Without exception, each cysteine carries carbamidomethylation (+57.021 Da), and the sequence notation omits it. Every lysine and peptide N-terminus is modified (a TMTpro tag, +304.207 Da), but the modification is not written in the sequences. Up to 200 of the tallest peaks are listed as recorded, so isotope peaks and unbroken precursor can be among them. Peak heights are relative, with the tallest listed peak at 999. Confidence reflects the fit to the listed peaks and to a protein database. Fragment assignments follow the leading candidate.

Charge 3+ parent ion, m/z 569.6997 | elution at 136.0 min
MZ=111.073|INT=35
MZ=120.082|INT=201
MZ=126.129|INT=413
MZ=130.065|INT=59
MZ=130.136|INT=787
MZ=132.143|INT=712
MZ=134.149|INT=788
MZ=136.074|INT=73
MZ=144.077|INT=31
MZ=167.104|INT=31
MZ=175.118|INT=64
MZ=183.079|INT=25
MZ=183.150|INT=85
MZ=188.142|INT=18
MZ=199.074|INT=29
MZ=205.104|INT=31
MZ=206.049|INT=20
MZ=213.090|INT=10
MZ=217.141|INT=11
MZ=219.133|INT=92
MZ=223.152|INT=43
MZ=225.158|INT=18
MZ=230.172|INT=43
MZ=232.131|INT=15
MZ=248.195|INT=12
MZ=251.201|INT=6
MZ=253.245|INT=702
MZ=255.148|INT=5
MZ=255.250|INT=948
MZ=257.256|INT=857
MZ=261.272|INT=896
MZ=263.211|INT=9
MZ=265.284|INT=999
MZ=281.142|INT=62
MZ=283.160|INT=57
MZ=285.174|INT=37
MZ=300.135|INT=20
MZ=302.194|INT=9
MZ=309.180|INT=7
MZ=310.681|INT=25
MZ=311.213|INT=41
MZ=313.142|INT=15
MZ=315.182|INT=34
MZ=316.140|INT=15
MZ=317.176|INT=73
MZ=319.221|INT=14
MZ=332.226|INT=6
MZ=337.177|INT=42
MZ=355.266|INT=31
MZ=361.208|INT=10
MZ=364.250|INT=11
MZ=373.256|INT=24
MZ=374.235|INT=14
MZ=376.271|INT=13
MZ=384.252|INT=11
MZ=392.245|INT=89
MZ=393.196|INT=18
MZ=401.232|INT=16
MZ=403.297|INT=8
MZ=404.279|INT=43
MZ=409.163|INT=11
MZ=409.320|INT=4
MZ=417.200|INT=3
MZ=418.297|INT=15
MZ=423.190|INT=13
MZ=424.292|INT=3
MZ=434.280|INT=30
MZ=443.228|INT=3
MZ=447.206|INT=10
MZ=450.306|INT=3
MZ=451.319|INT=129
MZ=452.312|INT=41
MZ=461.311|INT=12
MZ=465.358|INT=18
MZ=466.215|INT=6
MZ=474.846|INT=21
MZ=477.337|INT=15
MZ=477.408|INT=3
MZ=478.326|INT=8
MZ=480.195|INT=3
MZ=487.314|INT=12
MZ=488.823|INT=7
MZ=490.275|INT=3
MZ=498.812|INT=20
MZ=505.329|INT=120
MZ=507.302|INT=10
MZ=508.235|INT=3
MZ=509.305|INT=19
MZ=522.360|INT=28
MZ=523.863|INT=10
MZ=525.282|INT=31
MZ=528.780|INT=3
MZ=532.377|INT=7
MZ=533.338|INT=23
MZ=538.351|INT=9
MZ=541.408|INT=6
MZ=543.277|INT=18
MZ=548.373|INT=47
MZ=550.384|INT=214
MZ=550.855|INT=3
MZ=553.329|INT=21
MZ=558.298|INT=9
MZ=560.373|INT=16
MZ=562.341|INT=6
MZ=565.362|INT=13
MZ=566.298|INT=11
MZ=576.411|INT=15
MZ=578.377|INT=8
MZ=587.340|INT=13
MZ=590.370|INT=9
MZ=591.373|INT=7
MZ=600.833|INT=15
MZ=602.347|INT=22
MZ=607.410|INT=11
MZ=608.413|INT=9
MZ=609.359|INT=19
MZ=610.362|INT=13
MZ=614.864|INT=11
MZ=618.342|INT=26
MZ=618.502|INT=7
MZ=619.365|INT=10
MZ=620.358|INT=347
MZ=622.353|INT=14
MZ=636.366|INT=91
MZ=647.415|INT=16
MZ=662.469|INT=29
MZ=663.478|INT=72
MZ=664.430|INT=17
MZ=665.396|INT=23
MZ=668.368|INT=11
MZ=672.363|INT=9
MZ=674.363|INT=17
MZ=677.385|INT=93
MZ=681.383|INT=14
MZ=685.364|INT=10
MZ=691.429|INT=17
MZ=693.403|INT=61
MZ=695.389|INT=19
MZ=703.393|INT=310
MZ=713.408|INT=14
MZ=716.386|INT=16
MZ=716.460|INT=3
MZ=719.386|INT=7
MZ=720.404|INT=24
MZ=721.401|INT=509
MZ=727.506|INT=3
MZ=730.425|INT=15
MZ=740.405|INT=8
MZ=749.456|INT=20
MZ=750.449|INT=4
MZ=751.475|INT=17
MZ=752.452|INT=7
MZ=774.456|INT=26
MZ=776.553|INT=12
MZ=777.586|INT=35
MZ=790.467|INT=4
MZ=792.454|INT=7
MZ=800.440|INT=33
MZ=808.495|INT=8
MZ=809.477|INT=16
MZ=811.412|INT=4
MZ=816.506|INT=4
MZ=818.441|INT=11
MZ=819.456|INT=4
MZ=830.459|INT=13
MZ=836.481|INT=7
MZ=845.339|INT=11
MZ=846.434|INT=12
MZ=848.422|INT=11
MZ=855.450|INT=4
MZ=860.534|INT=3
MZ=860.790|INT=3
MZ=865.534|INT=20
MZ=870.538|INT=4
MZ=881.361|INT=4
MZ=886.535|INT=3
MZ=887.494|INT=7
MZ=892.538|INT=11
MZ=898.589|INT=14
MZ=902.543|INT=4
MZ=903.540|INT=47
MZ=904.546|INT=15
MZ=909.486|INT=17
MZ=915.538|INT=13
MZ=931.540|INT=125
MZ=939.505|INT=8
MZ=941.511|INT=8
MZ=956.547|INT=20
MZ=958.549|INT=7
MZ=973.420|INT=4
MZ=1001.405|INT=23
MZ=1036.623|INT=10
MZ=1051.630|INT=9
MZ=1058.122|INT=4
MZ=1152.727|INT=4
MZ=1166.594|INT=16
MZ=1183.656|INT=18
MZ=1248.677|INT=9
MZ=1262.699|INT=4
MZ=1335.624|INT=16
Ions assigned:
* 451.32 = y1
* 550.38 = y2
* 663.48 = y3
* 776.55 = y4
* 392.25 = b1
* 505.33 = b2
* 620.36 = b3
* 721.40 = b4
* 931.54 = b6
* 532.38 = y2-H2O
* 487.31 = b2-H2O
* 602.35 = b3-H2O
* 703.39 = b4-H2O
* 800.44 = b5-H2O
* 364.25 = a1
* 477.34 = a2
* 903.54 = a6
* 126.13 = reporter
* 130.14 = reporter
* 132.14 = reporter
* 134.15 = reporter
* 904.55 = a6 13C
ID: SLDTPIILVK 0.99
Modified residues: only the fixed ones | Chemical formula: C67[13C]14H141N13[15N]4O21 | Calculated monoisotopic mass: 1706.0839 Da | Bonds covered: 8 of 9 | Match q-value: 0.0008 | Neutral mass: 1706.077 Da | Residues whose order the peaks leave open: P5-I6

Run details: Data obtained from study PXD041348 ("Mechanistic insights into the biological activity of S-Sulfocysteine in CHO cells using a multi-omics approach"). Derived from Cricetulus griseus. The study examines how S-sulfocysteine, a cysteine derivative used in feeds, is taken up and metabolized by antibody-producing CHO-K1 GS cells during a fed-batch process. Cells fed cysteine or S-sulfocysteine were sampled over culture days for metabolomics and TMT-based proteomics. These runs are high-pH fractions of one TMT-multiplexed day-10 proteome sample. Experimental condition: run type: fraction series; strain: CHO-K1 GS; material: cells; extract: tryptic peptides, high pH reversed-phase fraction; fraction: fraction 4. The protein sample was treated with trypsin for digestion. MS instrument: timsTOF Pro.